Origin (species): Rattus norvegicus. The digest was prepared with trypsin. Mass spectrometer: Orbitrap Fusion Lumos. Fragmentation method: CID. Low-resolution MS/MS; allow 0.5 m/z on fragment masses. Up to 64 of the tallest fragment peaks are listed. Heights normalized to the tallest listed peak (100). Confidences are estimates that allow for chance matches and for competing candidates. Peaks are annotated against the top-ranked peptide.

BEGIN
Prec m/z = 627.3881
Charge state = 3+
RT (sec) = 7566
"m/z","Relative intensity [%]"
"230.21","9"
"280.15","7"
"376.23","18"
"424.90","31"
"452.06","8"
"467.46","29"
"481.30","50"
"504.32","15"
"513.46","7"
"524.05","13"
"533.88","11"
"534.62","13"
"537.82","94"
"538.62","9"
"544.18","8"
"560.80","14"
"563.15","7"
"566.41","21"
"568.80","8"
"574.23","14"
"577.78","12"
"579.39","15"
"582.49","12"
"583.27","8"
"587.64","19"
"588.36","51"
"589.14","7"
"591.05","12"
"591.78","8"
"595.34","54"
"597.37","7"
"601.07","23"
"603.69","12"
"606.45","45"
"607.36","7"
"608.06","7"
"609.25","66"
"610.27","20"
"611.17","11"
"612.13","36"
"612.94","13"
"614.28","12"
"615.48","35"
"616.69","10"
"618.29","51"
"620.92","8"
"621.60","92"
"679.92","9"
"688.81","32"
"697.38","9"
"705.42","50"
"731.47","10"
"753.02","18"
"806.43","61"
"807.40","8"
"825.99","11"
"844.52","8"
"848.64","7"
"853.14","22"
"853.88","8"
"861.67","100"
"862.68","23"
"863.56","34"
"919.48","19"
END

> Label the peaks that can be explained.
376.23 = y1, 504.32 = y2, 618.29 = y3, 705.42 = y4, 806.43 = y5, 919.48 = y6, 848.64 = b3, 424.90 = b3++, 481.30 = b4++, 537.82 = b5++, 588.36 = b6++, 688.81 = b8++, 753.02 = b9++, 579.39 = b6-H2O++, 679.92 = b8-H2O++, 621.60 = parent-H2O+++, 807.40 = y5 M+1

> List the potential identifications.
#1 (tmt)-K(tmt)FNILTSNQK(tmt) [very high]

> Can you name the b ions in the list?
b3, b4, b5, b6, b8 and b9.

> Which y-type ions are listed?
y1, y2, y3, y4, y5 and y6.

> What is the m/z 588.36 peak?
The peak at m/z 588.36 is the ion b6++, which here means the first 6 residues (KFNILT), charge 2+.

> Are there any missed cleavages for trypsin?
1, namely after K1.